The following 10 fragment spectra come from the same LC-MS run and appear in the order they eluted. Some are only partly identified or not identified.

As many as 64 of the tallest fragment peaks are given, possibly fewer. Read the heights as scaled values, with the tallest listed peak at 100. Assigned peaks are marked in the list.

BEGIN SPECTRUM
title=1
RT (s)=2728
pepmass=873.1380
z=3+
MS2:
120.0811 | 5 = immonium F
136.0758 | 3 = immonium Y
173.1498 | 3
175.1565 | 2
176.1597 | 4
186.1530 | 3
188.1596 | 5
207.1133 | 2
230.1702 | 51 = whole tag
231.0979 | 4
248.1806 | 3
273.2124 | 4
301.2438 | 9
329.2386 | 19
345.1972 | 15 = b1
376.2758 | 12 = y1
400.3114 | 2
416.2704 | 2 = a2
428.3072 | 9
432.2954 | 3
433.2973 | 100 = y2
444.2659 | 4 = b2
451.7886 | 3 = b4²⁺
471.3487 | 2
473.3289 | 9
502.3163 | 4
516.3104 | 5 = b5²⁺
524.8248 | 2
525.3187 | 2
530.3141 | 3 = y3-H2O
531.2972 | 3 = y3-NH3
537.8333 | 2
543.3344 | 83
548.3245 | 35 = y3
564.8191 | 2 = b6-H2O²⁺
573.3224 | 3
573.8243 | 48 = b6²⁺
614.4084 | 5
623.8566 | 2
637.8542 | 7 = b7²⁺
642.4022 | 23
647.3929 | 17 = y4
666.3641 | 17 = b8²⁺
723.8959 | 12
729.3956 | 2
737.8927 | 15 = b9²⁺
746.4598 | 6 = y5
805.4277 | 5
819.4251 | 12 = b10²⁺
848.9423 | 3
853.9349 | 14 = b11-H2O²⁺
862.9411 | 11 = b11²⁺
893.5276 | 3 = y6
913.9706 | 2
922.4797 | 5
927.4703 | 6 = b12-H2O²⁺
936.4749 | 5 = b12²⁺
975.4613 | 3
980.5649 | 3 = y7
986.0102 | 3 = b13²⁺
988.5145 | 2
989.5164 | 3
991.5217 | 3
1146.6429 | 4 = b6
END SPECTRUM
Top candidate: (tmt)-DVTK(tmt)EDQGE(me)YSFVVDGK(tmt)
Match confidence: 90%
Could also be: -
Error: +1.2 ppm
Residues whose order the peaks leave open: T3-K4

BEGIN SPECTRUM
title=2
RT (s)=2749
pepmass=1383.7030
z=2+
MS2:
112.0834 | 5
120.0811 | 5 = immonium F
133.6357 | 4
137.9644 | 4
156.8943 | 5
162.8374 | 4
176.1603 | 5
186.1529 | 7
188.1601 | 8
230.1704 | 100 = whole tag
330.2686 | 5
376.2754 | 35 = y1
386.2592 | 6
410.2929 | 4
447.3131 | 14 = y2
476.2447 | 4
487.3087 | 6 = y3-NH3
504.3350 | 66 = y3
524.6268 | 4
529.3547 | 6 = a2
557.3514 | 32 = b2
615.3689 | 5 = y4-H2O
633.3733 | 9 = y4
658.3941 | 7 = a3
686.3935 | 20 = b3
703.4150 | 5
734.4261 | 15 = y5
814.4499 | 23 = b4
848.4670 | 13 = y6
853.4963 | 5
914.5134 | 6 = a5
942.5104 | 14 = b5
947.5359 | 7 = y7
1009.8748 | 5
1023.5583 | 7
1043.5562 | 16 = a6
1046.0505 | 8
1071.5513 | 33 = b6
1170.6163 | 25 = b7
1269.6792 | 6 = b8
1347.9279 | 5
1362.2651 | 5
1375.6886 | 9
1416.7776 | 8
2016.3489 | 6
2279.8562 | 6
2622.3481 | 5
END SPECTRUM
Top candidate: (tmt)-VK(succ)EQQEVVFNC(cam)EVNTEGAK(tmt)
Match confidence: 90%
Could also be: -
Error: -1.2 ppm
Residues whose order the peaks leave open: V1-K2, F9-E12

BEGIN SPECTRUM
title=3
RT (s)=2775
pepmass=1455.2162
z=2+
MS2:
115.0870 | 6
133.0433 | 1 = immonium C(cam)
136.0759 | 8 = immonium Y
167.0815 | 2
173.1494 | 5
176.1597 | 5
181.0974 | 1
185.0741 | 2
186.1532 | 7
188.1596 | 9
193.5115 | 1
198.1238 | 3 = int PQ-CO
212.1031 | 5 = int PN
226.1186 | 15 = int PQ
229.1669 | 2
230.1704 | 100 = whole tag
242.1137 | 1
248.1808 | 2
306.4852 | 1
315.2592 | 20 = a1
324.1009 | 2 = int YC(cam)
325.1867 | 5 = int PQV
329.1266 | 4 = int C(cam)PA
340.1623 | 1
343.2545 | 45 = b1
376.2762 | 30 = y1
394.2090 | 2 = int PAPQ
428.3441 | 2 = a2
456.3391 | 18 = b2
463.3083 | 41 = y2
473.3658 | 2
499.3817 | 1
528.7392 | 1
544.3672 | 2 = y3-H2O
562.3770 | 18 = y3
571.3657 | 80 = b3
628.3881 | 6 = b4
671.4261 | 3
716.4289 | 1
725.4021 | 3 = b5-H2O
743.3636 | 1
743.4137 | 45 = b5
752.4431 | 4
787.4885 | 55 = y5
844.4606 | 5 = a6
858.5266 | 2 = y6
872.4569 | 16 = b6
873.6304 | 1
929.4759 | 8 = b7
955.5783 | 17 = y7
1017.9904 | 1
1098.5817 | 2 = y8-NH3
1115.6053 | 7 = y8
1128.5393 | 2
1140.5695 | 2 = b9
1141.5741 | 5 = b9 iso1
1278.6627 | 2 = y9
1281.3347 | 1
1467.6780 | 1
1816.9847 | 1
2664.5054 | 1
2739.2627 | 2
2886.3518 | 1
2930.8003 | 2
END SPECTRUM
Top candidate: (tmt)-LLDGDEGPNTGGM(ox)GAYC(cam)PAPQVSK(tmt) isolated at M+1
Match confidence: 98%
Could also be: -
Residues whose order the peaks leave open: P8-N9, T10-A15, P20-Q21

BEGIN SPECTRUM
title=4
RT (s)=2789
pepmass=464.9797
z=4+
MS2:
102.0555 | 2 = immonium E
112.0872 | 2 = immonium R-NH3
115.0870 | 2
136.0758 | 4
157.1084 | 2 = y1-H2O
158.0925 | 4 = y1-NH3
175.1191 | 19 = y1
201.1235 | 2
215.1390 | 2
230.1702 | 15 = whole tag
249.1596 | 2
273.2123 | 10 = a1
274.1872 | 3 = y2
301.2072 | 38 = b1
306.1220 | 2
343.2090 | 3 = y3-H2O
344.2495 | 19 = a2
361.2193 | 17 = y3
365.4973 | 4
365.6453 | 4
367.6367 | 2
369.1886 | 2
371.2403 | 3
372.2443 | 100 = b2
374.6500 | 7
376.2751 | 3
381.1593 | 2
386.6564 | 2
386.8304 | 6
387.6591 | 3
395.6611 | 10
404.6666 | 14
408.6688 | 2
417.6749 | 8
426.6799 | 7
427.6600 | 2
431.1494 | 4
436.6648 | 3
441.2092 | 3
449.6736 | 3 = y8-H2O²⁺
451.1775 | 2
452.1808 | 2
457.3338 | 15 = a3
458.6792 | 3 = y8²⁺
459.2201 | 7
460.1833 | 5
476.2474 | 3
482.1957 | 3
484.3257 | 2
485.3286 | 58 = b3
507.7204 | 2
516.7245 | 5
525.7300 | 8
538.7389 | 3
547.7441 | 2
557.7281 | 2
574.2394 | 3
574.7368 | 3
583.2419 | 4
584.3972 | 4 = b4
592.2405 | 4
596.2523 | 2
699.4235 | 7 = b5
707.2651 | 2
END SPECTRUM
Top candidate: (tmt)-AALVDLEP(ox)GTMDSVR and a calcium ion in place of two protons (+37.947 Da), position not fixed by the fragments
Match confidence: 50%
Could also be: (tmt)-AALVDLEPGTM(ox)DSVR, carrying a calcium ion in place of two protons (+37.947 Da) at an undetermined site, probability 40%
These differ only in where the modification sits.

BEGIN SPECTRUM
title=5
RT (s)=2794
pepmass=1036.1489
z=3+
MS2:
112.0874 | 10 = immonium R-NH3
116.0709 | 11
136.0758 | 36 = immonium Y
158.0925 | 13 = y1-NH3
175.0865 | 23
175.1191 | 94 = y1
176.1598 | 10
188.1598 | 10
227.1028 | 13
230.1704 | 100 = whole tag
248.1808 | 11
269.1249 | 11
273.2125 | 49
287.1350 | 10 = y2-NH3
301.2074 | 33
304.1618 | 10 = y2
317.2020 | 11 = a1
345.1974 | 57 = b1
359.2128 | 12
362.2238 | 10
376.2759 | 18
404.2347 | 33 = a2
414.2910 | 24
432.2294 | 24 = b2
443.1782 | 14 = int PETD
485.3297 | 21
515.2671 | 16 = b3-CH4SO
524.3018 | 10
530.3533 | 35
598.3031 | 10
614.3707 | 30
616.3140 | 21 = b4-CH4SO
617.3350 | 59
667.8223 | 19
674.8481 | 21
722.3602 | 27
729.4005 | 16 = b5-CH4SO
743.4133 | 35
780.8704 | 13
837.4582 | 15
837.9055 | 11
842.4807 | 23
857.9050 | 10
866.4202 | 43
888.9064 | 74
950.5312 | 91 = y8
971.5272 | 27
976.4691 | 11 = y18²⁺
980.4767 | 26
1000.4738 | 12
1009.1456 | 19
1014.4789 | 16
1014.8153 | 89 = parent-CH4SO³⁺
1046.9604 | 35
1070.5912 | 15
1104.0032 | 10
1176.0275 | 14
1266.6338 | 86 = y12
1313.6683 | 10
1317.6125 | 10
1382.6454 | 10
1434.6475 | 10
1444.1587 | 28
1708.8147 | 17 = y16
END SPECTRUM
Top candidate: (tmt)-DSM(ox)TLC(cam)W(ox)SRPETDGGSDISGYIIER
Match confidence: 35%
Could also be: -

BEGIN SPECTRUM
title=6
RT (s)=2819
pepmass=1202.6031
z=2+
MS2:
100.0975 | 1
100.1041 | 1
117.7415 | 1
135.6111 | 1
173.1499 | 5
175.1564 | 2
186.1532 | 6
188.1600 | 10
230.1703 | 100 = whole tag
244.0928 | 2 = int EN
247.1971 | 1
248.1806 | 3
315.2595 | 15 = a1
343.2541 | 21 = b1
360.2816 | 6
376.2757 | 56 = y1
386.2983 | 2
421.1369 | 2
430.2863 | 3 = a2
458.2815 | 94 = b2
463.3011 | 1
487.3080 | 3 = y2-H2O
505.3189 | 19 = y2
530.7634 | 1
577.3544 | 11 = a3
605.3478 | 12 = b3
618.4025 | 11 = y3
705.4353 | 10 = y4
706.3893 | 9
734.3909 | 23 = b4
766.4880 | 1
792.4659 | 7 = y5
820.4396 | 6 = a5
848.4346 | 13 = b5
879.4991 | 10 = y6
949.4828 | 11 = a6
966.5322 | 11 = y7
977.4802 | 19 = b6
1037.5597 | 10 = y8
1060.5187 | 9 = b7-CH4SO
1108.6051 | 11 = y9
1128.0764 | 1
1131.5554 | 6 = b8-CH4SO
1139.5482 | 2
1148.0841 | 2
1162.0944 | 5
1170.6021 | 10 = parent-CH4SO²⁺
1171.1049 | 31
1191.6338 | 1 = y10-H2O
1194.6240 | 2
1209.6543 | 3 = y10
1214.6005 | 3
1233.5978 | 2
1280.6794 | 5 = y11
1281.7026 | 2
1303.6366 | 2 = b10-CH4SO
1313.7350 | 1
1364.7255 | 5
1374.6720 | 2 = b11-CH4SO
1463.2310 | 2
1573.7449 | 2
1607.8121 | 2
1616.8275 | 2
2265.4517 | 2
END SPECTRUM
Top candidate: (tmt)-LDFENEM(ox)ATAASSSSLEK(tmt)
Match confidence: 99%
Could also be: -
Error: +1.5 ppm
Residues whose order the peaks leave open: none

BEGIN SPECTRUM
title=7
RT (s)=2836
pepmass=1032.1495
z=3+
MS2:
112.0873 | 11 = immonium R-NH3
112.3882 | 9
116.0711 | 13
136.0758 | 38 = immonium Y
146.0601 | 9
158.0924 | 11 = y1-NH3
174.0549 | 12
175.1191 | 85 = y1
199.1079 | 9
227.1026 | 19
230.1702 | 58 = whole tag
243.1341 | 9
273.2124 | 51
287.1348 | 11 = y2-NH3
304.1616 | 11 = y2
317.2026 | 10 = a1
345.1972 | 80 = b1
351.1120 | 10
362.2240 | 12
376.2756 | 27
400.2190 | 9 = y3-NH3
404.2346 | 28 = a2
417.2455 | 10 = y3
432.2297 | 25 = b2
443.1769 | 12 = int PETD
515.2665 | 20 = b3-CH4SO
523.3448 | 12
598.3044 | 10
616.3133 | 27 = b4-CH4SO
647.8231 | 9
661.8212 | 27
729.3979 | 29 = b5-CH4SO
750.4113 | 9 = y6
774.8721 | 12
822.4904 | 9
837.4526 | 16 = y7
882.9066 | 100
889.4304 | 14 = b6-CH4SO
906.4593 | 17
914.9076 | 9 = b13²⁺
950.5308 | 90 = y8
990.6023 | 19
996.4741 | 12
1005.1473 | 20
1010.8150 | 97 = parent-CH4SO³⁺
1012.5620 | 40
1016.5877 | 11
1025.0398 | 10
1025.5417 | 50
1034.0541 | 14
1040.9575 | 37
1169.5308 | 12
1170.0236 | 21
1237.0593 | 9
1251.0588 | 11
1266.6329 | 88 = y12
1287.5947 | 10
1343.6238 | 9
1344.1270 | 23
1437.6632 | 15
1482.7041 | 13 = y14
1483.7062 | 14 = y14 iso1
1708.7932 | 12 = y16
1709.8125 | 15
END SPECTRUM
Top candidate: (tmt)-DSM(ox)TLC(cam)W(kyn)SRPETDGGSDISGYIIER
Match confidence: 80%
Could also be: -

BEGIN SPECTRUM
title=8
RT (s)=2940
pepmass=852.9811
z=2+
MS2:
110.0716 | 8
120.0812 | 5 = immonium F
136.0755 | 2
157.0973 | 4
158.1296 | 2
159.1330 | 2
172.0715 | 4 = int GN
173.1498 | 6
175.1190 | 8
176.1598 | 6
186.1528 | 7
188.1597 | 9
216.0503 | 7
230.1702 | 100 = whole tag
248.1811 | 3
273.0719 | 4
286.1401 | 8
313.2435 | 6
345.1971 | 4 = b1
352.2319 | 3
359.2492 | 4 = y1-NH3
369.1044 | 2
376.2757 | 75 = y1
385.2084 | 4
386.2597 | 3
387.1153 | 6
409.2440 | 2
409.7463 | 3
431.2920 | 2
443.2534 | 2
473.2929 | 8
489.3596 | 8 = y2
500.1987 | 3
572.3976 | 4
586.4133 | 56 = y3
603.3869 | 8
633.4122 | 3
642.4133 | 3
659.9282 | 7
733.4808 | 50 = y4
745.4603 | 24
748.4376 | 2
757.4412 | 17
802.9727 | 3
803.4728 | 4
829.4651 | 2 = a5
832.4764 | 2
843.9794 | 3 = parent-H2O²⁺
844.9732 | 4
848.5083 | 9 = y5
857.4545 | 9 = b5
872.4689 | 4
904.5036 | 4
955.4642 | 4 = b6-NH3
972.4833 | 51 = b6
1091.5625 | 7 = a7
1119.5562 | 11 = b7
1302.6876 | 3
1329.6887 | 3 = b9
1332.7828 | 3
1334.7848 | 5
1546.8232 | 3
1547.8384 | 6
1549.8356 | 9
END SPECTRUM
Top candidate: (tmt)-DGNLK(succ)DFPIK(tmt)
Match confidence: 85%
Could also be: -
Error: -1.4 ppm
Residues whose order the peaks leave open: G2-K5

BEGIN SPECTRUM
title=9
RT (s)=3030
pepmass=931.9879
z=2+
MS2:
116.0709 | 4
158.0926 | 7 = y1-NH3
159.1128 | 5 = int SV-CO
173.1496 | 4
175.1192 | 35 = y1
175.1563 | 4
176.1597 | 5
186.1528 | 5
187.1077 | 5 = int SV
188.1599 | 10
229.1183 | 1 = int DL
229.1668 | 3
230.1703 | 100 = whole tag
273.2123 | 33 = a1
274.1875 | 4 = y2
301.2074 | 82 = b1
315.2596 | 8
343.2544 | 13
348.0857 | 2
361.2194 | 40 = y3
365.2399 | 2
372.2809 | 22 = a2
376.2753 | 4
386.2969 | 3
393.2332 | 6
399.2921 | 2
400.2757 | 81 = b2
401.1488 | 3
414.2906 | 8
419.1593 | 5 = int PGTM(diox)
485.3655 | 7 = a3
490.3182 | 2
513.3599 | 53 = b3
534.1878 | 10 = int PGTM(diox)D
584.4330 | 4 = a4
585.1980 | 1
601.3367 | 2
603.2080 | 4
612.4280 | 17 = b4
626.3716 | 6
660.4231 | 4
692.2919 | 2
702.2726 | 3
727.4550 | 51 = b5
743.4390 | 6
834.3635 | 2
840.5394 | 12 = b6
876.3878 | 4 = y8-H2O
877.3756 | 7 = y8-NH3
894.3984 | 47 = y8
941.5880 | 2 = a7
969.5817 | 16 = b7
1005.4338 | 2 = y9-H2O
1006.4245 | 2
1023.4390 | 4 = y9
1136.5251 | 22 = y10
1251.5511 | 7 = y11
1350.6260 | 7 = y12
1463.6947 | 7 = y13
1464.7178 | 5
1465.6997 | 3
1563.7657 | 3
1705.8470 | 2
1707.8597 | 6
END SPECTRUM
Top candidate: (tmt)-AVLVDLEPGTM(diox)DSVR
Match confidence: 85%
Could also be: -
Error: -2.5 ppm
Residues whose order the peaks leave open: P8-D12

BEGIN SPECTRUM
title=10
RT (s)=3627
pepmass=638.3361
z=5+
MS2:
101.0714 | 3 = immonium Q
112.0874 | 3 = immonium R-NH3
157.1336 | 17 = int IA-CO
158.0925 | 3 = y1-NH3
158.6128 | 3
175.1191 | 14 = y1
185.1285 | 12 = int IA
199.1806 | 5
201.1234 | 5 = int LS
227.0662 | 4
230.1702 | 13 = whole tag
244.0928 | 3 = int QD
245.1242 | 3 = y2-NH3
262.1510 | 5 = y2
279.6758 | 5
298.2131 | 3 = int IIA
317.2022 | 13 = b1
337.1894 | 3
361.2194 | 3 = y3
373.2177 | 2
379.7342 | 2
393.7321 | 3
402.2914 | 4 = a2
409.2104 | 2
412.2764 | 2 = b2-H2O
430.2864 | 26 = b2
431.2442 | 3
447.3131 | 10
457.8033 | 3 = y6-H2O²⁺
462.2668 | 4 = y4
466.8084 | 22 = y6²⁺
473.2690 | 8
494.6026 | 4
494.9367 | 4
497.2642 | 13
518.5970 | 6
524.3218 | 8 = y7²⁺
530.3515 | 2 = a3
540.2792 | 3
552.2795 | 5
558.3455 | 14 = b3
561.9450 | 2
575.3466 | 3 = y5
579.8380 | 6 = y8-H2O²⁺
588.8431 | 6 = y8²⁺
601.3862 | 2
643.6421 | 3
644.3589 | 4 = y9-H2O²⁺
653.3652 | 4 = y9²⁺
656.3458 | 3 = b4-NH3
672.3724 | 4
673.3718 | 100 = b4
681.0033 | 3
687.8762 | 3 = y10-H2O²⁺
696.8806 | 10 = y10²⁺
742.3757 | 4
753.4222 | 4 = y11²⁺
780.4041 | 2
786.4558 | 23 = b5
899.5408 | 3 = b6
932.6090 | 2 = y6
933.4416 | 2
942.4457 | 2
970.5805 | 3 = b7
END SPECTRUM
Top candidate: (tmt)-SLQDIIAILGM(ox)DELSEEDK(tmt)LTVSR with a calcium ion in place of two protons (+37.947 Da); the site is not settled
Match confidence: 90%
Could also be: -

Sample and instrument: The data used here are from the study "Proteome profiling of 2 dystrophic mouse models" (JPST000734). Sample organism: Mus musculus. Conditions of this sample: strain: C57BL/6 background; material: tibialis anterior muscle; health: mixed: healthy and Duchenne muscular dystrophy models; time: 80 weeks of age; multiplexed genotypes: wild type, mdx, mdx52 (3 mice each); fraction: IEF fraction 18. Digest: trypsin. Run on Q Exactive, fragmented with HCD.